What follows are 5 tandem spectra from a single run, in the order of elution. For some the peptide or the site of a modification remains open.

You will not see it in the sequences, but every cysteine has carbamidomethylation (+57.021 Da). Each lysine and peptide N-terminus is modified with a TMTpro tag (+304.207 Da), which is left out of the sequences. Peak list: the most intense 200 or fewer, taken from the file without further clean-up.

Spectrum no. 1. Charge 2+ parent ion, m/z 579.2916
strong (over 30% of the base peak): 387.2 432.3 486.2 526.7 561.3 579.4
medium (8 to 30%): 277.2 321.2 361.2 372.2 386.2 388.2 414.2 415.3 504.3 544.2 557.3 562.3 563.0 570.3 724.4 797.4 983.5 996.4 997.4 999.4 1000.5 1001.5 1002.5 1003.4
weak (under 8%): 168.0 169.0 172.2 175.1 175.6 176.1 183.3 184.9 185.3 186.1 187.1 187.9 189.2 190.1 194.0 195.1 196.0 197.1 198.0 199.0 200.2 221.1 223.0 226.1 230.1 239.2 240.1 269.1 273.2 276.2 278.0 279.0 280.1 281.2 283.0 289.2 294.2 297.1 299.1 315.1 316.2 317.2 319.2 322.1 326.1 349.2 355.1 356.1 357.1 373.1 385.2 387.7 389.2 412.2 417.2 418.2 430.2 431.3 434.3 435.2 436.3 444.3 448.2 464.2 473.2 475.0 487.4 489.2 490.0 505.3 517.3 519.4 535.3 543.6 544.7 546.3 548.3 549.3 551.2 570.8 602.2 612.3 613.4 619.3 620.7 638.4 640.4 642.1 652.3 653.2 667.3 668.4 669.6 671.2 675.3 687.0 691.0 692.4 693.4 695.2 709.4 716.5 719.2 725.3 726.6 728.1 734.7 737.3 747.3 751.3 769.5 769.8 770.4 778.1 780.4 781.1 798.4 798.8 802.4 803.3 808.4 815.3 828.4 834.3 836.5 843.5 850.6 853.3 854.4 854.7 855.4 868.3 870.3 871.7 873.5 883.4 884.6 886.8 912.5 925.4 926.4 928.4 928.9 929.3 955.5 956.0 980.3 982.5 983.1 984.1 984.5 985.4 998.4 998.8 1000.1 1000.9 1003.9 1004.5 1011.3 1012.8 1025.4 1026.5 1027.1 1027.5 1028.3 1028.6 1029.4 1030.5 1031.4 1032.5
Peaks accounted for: y1 (175.1); y3 (361.2); y6 (724.4); b1 (434.3); b3 (668.4); b4 (797.4); b5 (854.4); b6 (983.5); y4-NH3 (473.2); p-H2O++ (570.3); b1 13C (435.2); y6 13C (725.3); b4 13C (798.4)
Putative peptide: EAYEGER
Conf.: 0.55
Alternative assignments: none found

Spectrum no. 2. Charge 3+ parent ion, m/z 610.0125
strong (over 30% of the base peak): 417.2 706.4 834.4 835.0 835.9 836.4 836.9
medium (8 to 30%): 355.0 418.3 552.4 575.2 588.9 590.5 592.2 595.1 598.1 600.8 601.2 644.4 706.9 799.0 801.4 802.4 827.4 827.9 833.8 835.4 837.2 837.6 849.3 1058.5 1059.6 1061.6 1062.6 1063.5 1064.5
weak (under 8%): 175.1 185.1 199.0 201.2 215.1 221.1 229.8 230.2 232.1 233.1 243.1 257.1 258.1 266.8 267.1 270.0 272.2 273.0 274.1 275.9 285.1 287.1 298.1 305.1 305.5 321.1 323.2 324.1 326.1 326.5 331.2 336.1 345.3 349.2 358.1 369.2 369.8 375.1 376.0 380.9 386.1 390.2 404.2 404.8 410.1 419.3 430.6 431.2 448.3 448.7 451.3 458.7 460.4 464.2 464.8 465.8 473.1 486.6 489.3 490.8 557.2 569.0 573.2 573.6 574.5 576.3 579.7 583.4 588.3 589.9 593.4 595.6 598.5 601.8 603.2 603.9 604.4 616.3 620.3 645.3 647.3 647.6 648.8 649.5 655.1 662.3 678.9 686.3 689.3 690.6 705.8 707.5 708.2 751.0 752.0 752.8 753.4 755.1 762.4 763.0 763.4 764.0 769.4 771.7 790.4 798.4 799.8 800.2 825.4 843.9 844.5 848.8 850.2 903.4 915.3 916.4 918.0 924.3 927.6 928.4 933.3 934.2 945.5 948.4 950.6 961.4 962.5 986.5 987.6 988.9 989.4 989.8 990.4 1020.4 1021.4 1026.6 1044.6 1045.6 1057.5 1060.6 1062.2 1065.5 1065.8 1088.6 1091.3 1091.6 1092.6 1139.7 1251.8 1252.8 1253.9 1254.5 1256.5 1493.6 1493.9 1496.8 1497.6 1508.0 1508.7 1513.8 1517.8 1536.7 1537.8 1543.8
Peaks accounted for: -
Putative peptide: no reliable match

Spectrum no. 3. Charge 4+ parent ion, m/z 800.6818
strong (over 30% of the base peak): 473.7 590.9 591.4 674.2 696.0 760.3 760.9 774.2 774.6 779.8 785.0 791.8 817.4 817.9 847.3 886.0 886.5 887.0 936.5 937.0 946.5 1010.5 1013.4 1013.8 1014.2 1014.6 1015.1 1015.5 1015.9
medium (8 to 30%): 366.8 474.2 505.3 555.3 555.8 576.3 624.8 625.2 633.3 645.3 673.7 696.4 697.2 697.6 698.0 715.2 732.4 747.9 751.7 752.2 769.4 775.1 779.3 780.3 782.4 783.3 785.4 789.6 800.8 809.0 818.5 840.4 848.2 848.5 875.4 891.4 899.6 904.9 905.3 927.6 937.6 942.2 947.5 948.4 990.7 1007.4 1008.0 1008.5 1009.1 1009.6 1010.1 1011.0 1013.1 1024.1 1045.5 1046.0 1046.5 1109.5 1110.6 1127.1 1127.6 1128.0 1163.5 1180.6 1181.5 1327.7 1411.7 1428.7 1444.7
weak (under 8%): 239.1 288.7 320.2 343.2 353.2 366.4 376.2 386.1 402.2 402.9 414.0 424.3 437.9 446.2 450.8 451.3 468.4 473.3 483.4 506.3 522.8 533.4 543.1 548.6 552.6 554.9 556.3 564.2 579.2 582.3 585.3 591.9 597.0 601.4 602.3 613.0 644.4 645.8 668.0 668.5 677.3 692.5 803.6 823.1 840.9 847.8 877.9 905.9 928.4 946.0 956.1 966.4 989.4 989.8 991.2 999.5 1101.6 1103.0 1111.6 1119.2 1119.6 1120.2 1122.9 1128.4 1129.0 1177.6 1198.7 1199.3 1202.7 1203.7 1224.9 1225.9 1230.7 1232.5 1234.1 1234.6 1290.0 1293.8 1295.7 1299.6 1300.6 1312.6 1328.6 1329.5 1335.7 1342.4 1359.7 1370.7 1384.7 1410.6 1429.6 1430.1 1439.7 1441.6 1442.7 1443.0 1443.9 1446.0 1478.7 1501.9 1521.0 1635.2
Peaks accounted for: y4 (803.6); y8 (1101.6); y9 (1202.7); y11++ (696.0); y12++ (760.9); y13++ (817.4); y14++ (886.0); y15++ (937.0); y16++ (1010.5); y17++ (1046.0); y18++ (1127.1); y19+++ (785.0); y22+++ (875.4); b1 (376.2); b2 (505.3); b3 (576.3); b4 (633.3); b5 (732.4); b6 (847.3); b7 (946.5); b8 (1109.5); b9 (1180.6); b10 (1327.7); b11 (1428.7); b12++ (783.3); b13++ (840.4); b14++ (904.9); b19++ (1128.0); b24+++ (1009.1); b12-H2O++ (774.6); y6-H2O or y15-H2O++ (927.6); b7 13C (947.5); b8 13C (1110.6); b9 13C (1181.5); y9 13C (1203.7); b10 13C (1328.6); b11 13C (1429.6)
Putative peptide: AEAGVDVYAFTHNETSTGVAAPVKR with an M+1 precursor
Conf.: 0.90
Alternative assignments: none found
Elemental formula: C129[13C]14H226N34[15N]4O44
Intensity explained: 29%

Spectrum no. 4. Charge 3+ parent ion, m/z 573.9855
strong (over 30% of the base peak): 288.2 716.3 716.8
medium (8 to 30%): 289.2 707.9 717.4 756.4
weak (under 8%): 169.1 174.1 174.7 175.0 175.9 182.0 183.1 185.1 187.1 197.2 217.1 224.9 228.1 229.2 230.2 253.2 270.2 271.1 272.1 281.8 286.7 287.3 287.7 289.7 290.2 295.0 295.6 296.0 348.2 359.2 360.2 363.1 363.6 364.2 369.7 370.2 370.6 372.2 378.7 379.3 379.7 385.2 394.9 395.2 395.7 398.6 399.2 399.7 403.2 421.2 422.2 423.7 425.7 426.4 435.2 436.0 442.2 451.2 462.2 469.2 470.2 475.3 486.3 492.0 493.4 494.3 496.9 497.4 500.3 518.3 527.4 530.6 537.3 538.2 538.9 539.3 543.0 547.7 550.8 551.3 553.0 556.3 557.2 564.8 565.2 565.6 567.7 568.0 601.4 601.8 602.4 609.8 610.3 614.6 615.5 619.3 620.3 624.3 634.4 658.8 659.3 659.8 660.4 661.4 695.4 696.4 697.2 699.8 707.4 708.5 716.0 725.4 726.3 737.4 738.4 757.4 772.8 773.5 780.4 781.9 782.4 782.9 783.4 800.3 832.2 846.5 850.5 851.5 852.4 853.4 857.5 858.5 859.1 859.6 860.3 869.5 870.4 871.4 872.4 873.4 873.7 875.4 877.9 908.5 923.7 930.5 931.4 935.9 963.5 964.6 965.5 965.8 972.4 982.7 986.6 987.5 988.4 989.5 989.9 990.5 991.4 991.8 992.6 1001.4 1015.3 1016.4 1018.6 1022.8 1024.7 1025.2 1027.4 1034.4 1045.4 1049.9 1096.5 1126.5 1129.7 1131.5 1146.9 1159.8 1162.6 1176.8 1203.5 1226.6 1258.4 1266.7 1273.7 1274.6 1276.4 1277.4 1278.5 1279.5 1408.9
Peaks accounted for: -
Putative peptide: unknown

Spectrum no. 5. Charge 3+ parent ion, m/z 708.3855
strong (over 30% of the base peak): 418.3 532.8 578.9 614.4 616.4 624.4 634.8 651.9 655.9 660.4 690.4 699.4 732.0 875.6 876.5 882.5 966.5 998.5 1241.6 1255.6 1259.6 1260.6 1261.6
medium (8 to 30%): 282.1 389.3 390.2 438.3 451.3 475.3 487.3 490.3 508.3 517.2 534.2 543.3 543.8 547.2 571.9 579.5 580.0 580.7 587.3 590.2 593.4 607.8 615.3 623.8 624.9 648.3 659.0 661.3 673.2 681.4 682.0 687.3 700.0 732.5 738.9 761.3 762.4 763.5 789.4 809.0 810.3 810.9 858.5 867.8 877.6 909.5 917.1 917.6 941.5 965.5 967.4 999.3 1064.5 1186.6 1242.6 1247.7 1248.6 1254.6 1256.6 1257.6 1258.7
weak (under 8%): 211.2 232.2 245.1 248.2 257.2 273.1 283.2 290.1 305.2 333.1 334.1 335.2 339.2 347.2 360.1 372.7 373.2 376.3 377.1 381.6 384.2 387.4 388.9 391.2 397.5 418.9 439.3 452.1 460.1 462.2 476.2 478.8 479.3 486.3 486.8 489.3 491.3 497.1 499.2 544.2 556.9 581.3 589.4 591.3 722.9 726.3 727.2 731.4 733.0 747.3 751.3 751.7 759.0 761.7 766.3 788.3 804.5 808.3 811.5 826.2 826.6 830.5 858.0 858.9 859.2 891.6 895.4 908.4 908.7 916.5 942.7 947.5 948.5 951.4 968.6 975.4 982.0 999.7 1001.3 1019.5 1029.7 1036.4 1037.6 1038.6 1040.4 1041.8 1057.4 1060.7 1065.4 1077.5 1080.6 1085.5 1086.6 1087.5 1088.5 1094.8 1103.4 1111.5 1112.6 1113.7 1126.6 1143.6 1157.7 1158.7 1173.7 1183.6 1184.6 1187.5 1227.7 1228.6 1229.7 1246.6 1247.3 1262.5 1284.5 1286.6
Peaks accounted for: -
Putative peptide: no peptide assigned

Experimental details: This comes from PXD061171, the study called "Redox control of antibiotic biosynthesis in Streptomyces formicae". Sample organism: Streptomyces formicae. Sample conditions: material: whole-cell biomass; medium: SFM agar; time: 5 days growth. The peptides result from digestion with trypsin. Fragmentation by CID; spectra measured on Orbitrap Eclipse. Expect fragment mass errors of up to 0.5 m/z.